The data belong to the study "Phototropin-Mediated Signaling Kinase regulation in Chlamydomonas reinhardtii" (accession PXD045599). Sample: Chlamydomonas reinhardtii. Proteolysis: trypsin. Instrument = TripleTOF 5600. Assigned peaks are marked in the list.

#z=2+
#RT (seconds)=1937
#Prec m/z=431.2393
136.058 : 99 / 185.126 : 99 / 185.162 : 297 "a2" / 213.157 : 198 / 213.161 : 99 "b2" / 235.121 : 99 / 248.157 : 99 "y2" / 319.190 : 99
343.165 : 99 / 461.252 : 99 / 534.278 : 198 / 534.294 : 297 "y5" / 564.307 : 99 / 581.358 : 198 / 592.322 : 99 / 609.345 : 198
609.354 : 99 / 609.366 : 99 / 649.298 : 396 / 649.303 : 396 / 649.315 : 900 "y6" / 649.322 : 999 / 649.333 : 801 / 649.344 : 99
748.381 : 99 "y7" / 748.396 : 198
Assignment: LVDTNATK - 0.98
Calculated monoisotopic mass: 860.4603 Da | Matched intensity: 28% | Bond coverage: 4 of 7 | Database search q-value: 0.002 | Protein's organism: Chlamydomonas reinhardtii